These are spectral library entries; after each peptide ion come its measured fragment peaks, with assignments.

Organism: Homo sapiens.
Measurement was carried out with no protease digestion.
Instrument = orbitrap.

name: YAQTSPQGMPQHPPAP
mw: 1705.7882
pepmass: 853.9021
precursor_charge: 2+
mz_values: [1156.559, 743.383, 381.214, 776.356, 1243.591, 1414.719, 1094.299, 1414.516, 1042.500, 1182.121, 1051.153, 1093.845, 821.096, 1277.222, 518.273, 788.063, 136.076, 741.275, 437.203, 629.319, 363.166, 454.419, 235.108, 295.297, 136.878, 368.161, 423.191, 118.036]
intensity_values: [100, 43, 30, 11, 9, 7, 7, 7, 6, 6, 6, 6, 6, 6, 6, 6, 6, 5, 5, 5, 5, 4, 4, 4, 4, 4, 4, 3]
label: ["y11", "y7", "y4", "b7", "y12", null, null, null, null, null, null, null, null, null, "y5", null, "imm. Y", null, null, null, "b3", null, "b2", null, null, null, null, null]
Conf.: high, 99%

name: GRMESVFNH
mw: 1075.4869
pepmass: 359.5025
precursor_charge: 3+
mz_values: [468.294, 561.246, 156.077, 417.189, 511.299, 543.235, 414.247, 120.081, 86.097, 110.072, 474.214, 270.120, 214.130, 493.288, 400.161, 533.251, 129.103, 483.304, 582.373, 272.172, 104.053, 197.104, 614.308, 229.155, 253.094, 102.056, 255.146, 446.219, 345.171, 136.076, 396.236, 399.179, 382.152, 84.045, 84.082, 169.134, 534.341, 1075.690, 462.246, 366.178, 252.109, 718.419, 159.113, 132.102, 618.290, 962.600, 130.050, 235.083, 610.367, 528.261, 187.108, 187.144, 730.457, 317.177, 197.128, 390.178, 208.563, 175.119, 88.076, 516.255, 831.502, 298.653, 718.203, 437.215, 115.087, 337.188, 209.097, 505.281, 815.544, 898.546, 251.151, 219.149, 467.292, 434.250, 264.634, 353.205, 261.091, 217.630, 978.574, 515.240, 240.135, 185.165, 418.765, 201.106, 421.256, 316.663, 229.101, 207.627, 371.241, 267.129, 193.630, 387.181, 632.321, 299.144, 381.168, 141.103, 325.129, 660.316, 87.056, 280.635]
intensity_values: [100, 56, 49, 47, 44, 39, 38, 37, 32, 32, 27, 25, 19, 18, 18, 18, 17, 17, 17, 15, 14, 14, 14, 13, 13, 13, 11, 11, 10, 10, 9, 9, 9, 8, 8, 8, 8, 7, 7, 7, 7, 7, 7, 7, 6, 6, 6, 6, 5, 5, 5, 5, 5, 4, 4, 4, 4, 4, 4, 4, 4, 4, 3, 3, 3, 3, 3, 3, 3, 3, 3, 3, 3, 3, 3, 3, 3, 3, 3, 3, 3, 2, 2, 2, 2, 2, 2, 2, 2, 2, 2, 2, 2, 2, 2, 2, 2, 2, 2, 2]
label: [null, "b5", "y1", "y3", null, "b5-H2O", null, "imm. F", null, "imm. H", "b4", "y2", "b2", null, "y3-NH3", "a5", null, null, null, null, "imm. M", "b2-NH3", null, null, "y2-NH3", "imm. E", null, "a4", "b3", null, null, "y3-H2O", null, "imm. E-H2O", null, null, null, null, null, null, "y2-H2O", null, null, null, null, null, null, null, null, null, null, null, null, "a3", null, null, null, null, null, "y4", null, null, null, null, null, null, "y3^2", null, null, null, null, null, null, null, null, null, null, null, null, null, null, null, null, null, null, null, null, null, null, null, null, null, "a6", null, null, null, null, "b6", "imm. N", null]
Conf.: high, 99%

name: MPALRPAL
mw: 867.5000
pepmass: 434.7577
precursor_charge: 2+
mz_values: [737.466, 86.097, 104.053, 98.985, 70.066, 640.414, 210.950, 569.376, 143.155, 667.271, 136.076, 100.112, 89.060, 390.075, 132.102, 88.076, 203.121, 208.953, 257.197, 322.917, 120.081, 212.947, 120.057, 133.086, 87.045, 869.581, 820.503, 141.102, 169.097, 869.495, 780.352, 201.106, 219.135, 167.155, 456.293, 333.640, 130.768, 626.260, 280.585, 364.126, 83.690, 438.282, 638.278, 642.370, 74.097, 167.082, 300.137, 201.123, 300.192, 118.087, 61.011, 229.101, 83.697, 205.097, 157.134, 231.117, 320.920, 420.776, 159.092, 411.850, 378.746, 426.277, 181.097, 155.118, 177.112, 188.071, 383.230, 187.108, 169.086, 258.160, 302.106, 304.130, 322.140, 333.139, 373.046, 331.109, 269.092, 324.914, 341.229, 420.277, 560.162, 322.165, 312.695, 533.310, 213.087, 183.113, 303.691, 315.134, 270.193, 606.368]
intensity_values: [100, 37, 35, 32, 26, 22, 18, 13, 11, 11, 10, 8, 8, 8, 8, 7, 7, 7, 6, 6, 6, 6, 6, 6, 5, 5, 5, 4, 4, 4, 4, 4, 4, 4, 3, 3, 3, 3, 3, 3, 3, 3, 3, 3, 3, 3, 2, 2, 2, 2, 2, 2, 2, 2, 2, 2, 2, 2, 2, 2, 2, 2, 2, 2, 2, 2, 2, 2, 2, 2, 2, 2, 2, 2, 2, 1, 1, 1, 1, 1, 1, 1, 1, 1, 1, 1, 1, 1, 1, 1]
label: ["y7", "imm. L/I", "imm. M", null, "imm. P", "y6", null, "y5", null, null, null, null, null, null, "y1", null, null, null, null, null, null, null, null, null, null, null, null, "int(PA-CO)", "int(PA)", null, null, "a2", null, null, "y4", null, null, null, null, null, null, "y4-H2O", null, null, null, null, "b3", null, "y3", null, null, "b2", null, null, null, null, null, null, null, null, null, null, null, null, null, null, null, null, null, null, null, null, null, null, null, null, null, null, "int(ALR)", null, null, null, null, null, null, null, null, null, "int(LR)", "int(PALRPA)"]
Conf.: high, 99%

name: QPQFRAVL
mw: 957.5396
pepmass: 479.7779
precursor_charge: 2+
mz_values: [940.536, 72.081, 86.097, 640.319, 132.102, 733.437, 827.452, 711.360, 337.150, 89.060, 133.086, 208.108, 605.376, 201.124, 810.426, 130.769, 88.076, 209.092, 70.066, 83.692, 458.309, 177.112, 87.045, 482.921, 181.097, 464.910, 130.778, 120.081, 136.076, 782.432, 83.700, 83.680, 716.406, 129.103, 210.338, 312.151, 130.756, 180.113, 231.171, 201.087, 462.932, 130.785, 100.113, 143.118, 157.134, 304.177, 391.228, 173.092, 358.216, 80.055, 959.279, 130.744, 303.646, 523.094, 102.068, 683.362, 104.053, 405.224, 860.618, 173.128, 229.118, 814.597, 894.039, 446.286, 557.323, 299.220]
intensity_values: [100, 18, 16, 14, 12, 12, 12, 10, 10, 10, 8, 8, 7, 7, 6, 5, 5, 5, 4, 4, 4, 4, 3, 3, 3, 3, 3, 3, 2, 2, 2, 2, 2, 2, 2, 2, 2, 2, 2, 2, 2, 2, 2, 2, 1, 1, 1, 1, 1, 1, 1, 1, 1, 1, 1, 1, 1, 1, 1, 1, 1, 1, 1, 1, 1, 1]
label: [null, "imm. V", "imm. L/I", "b5-NH3", "y1", "y6", "b7", "b6-NH3", "b3-NH3", null, null, "b2-H2O", "y5", null, "b7-NH3", null, null, "b2-NH3", "imm. P", null, "y4", null, null, null, null, null, null, "imm. F", null, null, null, null, "y6-NH3", null, null, null, null, null, "y2", null, null, null, null, null, null, "int(FR)", null, null, null, null, null, null, null, null, null, null, null, "b7-H2O^2", null, null, null, null, null, null, null, null]
Conf.: high, 99%

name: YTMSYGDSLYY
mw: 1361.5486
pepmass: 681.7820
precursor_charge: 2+
mz_values: [136.076, 182.081, 1045.436, 345.144, 165.055, 129.102, 159.092, 120.081, 887.326, 119.050, 1000.405, 130.770, 110.072, 132.102, 423.152, 265.118, 1362.678, 247.108, 104.053, 982.393, 664.450, 237.124, 100.113, 605.258, 587.245, 1118.460, 1206.474, 433.173, 616.283, 133.086, 465.180, 173.129, 201.124, 263.103, 249.160, 302.115, 130.783, 818.302, 1018.419, 744.346, 415.161, 536.234, 1325.672, 837.347, 301.155, 336.119, 568.275, 328.118, 215.139, 768.321, 147.044, 970.394, 130.758, 429.215, 378.150, 905.332, 554.190, 346.176, 101.071, 488.228, 851.357, 473.203, 771.724, 355.162, 131.086, 952.926, 597.271, 626.310, 1027.006, 192.102, 1103.474, 508.240, 187.108, 789.655, 899.358, 243.134, 532.239, 102.056, 364.187, 226.119, 277.155, 483.191, 545.238, 447.224, 157.134, 610.233, 551.257, 706.246, 815.379, 222.076, 931.413, 231.170, 201.088, 819.316, 184.074, 187.144, 183.113, 210.285, 1335.352, 800.360]
intensity_values: [100, 38, 22, 21, 20, 13, 11, 6, 6, 4, 4, 4, 4, 4, 4, 4, 3, 3, 3, 3, 3, 3, 3, 3, 3, 3, 3, 3, 3, 3, 3, 2, 2, 2, 2, 2, 2, 2, 2, 2, 2, 2, 2, 2, 2, 2, 2, 2, 2, 2, 2, 2, 2, 2, 2, 2, 2, 2, 2, 2, 2, 2, 2, 2, 2, 1, 1, 1, 1, 1, 1, 1, 1, 1, 1, 1, 1, 1, 1, 1, 1, 1, 1, 1, 1, 1, 1, 1, 1, 1, 1, 1, 1, 1, 1, 1, 1, 1, 1, 1]
label: ["imm. Y", "y1", null, "y2", null, null, null, null, "b8-H2O", null, "b9-H2O", null, null, null, "int(SYGD)", "b2", null, "b2-H2O", "imm. M", null, null, "a2", null, null, null, null, null, null, null, null, "b4-H2O", "int(SL-CO)", "int(SL)", null, "int(LY-CO)", null, null, "b7", "b9", null, null, null, null, null, null, "int(YGD)", null, null, null, null, null, null, null, null, "b3-H2O", "b8", null, "int(SLY-H2O)", null, null, null, null, null, null, null, null, null, null, null, null, null, null, null, null, null, null, null, null, "int(SLY)", null, "int(LY)", "b4", null, null, null, null, null, null, null, null, null, null, null, null, null, null, "int(SL-H2O)", null, null, null]
Conf.: high, 99%